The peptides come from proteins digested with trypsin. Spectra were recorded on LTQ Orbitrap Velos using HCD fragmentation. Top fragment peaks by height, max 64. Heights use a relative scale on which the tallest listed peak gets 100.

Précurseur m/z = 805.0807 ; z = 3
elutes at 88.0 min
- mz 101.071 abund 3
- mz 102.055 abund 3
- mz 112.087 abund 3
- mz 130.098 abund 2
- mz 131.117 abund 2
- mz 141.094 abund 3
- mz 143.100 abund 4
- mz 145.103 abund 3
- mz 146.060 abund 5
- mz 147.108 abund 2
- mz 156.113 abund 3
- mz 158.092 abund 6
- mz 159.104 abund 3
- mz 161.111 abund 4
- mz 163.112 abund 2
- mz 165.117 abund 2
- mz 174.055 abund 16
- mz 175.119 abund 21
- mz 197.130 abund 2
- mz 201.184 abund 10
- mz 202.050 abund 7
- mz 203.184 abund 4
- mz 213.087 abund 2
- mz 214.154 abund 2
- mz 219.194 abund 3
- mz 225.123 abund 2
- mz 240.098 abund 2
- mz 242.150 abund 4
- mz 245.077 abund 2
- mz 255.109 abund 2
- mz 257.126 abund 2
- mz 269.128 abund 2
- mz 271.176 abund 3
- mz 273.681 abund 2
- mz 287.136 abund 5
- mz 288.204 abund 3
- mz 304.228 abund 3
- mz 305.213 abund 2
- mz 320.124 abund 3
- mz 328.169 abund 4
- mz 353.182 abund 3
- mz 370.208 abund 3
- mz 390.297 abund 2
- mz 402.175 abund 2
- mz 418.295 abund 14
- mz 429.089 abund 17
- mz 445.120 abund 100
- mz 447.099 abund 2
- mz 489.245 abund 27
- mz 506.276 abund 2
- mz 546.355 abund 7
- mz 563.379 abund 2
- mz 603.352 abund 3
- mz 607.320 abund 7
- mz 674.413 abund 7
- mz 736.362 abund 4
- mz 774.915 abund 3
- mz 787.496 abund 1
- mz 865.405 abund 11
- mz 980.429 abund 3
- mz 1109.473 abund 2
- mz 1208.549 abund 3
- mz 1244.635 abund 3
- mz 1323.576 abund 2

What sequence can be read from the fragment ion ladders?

The neutral mass calculated from the precursor m/z 805.0807 and charge 3+ is 2412.220 Da.

For the y series, read from the C-terminus and start from water plus a proton (19.018):
y1 175.119: +156.101 = R
y2 288.204: +113.085 = L/I
y ion 506.276: +218.072 = a gap, perhaps A + M(+15.99), or M + S
y ion 607.320: +101.044 = T
y ion 736.362: +129.042 = E
y ion 865.405: +129.043 = E
y ion 980.429: +115.024 = D
y ion 1109.473: +129.044 = E
y ion 1208.549: +99.076 = V
y ion 1323.576: +115.027 = D
Going from the last y ion to the whole peptide (MH+): 1089.65 = a stretch that the mass alone does not identify

b ions: N-terminus first, starting mass one proton (1.007):
b1 418.295: +417.288 = L/I with the terminal +304.21
b2 546.355: +128.060 = Q
b3 674.413: +128.058 = Q
b4 787.496: +113.083 = L/I

The complement of y 1323.576 lies 303.16 from b 787.496: a gap, perhaps F + R

Putting the steps together: (+304.21)-LQQL<gap 303.16>DVEDEET<gap 218.072>LR. This is not a full sequence. Each L may be isoleucine.

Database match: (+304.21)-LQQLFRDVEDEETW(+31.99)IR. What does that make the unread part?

The gap of 303.16 is FR, calculated 303.170.
The gap of 218.072 is W(+31.99), calculated 218.069.
Whole peptide: calculated 2412.223 Da, measured 2412.220.

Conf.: 90%
Peak annotations: immonium Q at 101.071, immonium E at 102.055, immonium R-17 at 112.087, y1-17 at 158.092, y1 at 175.119, y2-17 at 271.176, y2 at 288.204, cleaved tag at 305.213, QQL internal at 370.208, a1 at 390.297, b1 at 418.295, y3-17 at 489.245, y3 at 506.276, b2 at 546.355, b7^2 at 603.352, y4 at 607.320, b3 at 674.413, y5 at 736.362, b10^2 at 774.915, b4 at 787.496, y6 at 865.405, y7 at 980.429, y8 at 1109.473, y9 at 1208.549, y10 at 1323.576